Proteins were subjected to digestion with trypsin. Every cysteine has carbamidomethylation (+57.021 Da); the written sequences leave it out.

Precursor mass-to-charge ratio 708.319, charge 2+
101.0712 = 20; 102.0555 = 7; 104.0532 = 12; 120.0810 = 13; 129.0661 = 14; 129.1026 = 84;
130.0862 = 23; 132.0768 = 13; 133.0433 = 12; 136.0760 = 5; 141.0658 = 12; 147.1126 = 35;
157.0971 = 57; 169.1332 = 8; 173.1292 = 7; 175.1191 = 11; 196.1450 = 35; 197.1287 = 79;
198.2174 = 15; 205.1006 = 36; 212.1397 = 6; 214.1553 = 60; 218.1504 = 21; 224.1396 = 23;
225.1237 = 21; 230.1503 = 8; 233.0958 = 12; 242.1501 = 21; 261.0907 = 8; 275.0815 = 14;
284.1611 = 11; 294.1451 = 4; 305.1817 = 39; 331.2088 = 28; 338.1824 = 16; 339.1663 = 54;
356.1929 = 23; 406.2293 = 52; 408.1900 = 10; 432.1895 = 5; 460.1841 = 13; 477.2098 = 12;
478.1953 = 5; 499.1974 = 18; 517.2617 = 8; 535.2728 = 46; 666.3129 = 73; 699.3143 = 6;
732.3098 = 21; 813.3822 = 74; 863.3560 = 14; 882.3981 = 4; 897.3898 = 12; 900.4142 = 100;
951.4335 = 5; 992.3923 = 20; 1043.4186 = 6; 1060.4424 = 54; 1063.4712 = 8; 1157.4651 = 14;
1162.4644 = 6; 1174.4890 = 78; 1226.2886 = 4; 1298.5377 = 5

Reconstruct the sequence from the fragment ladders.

For the precursor at m/z 708.319 in charge state 2+, the neutral mass is 1414.623 Da.

y ions in order from the C-terminus, measured from water plus a proton (19.018):
y1 147.1126: +128.0948 = K
y2 218.1504: +71.0378 = A
y3 305.1817: +87.0313 = S
y4 406.2293: +101.0476 = T
y5 535.2728: +129.0435 = E
y6 666.3129: +131.0401 = M
y7 813.3822: +147.0693 = F
y8 900.4142: +87.0320 = S
y9 1060.4424: +160.0282 = C(+57.02)
y10 1174.4890: +114.0466 = N
The whole peptide (MH+) lies 241.14 above the last y ion, matching a gap consistent with L/I + Q

For the b series, read from the N-terminus and start from a proton (1.007):
b2 242.1501: +241.1428 = a gap consistent with L/I + Q
b3 356.1929: +114.0428 = N

Partial sequence: [241.1428 Da]NCSFMETSAK.

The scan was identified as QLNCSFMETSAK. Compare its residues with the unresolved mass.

241.1428: QL, 241.143 by calculation
Whole peptide: calculated 1414.622 Da, measured 1414.623.

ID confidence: 0.99
Peak annotations: a1 101.0712, imm. E 102.0555, imm. M 104.0532, imm. F 120.0810, y1-H2O 129.1026, y1-NH3 130.0862, imm. C(cam) 133.0433, y1 147.1126, a2 214.1553, y2 218.1504, b2-H2O 224.1396, b2-NH3 225.1237, internal ME-CO 233.0958, b2 242.1501, internal ME 261.0907, internal NC 275.0815, y3 305.1817, b3-H2O 338.1824, b3-NH3 339.1663, b3 356.1929, y4 406.2293, b4-NH3 499.1974, y5-H2O 517.2617, y5 535.2728, y6 666.3129, precursor-H2O^2 699.3143, b6-H2O 732.3098, y7 813.3822, b7-H2O 863.3560, y8-H2O 882.3981, y8 900.4142, b8-H2O 992.3923, y9-NH3 1043.4186, y9 1060.4424, y10-NH3 1157.4651, y10 1174.4890